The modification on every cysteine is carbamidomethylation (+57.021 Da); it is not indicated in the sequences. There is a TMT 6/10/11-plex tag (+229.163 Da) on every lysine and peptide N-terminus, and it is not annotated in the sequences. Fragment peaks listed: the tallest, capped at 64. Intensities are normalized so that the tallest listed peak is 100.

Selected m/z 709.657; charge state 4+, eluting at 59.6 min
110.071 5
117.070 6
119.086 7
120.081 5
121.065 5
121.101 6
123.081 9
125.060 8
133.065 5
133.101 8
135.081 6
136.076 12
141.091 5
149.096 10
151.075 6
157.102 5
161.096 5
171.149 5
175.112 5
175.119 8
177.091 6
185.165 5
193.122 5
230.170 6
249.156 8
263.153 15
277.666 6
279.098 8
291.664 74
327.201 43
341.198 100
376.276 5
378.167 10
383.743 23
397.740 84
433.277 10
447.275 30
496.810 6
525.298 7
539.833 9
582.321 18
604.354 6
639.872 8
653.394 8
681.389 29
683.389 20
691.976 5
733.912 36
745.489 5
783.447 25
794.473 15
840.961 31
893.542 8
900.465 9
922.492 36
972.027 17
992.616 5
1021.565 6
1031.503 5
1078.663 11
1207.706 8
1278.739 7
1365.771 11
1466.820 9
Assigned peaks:
- 175.119: y1
- 745.489: y4
- 1078.663: y7
- 539.833: y7^2
- 1207.706: y8
- 604.354: y8^2
- 1278.739: y9
- 639.872: y9^2
- 1365.771: y10
- 683.389: y10^2
- 1466.820: y11
- 733.912: y11^2
- 783.447: y12^2
- 840.961: y13^2
- 922.492: y14^2
- 972.027: y15^2
- 1021.565: y16^2
- 525.298: b3
- 263.153: b3^2
- 582.321: b4
- 291.664: b4^2
- 681.389: b5
- 341.198: b5^2
- 794.473: b6
- 397.740: b6^2
- 893.542: b7
- 447.275: b7^2
- 992.616: b8
- 496.810: b8^2
- 653.394: a5
- 279.098: internal-YD
- 378.167: internal-VYD
- 110.071: H immonium
- 120.081: F immonium
- 136.076: Y immonium
- 230.170: cleaved tag
Candidate: GTHGVIVVYDVTSAESFVNVKR
How sure: 0.99
Formula: C122[13C]8H209N31[15N]2O37
Calculated mass: 2834.5696 Da
Precursor neutral mass: 2834.599 Da
Stretches of unproven order: G1-H3, S16-V18, N19-K21

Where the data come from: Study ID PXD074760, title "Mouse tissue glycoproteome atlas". Sample origin: Mus musculus. Sample details: strain: C57BL/6N; material: small intestine; extract: glycopeptide enriched (ZIC-HILIC); sex: 5 male and 5 female mice plus pooled reference in one TMT set. Digestion of the proteins employed trypsin. Data were collected with HCD fragmentation on Orbitrap Exploris 240.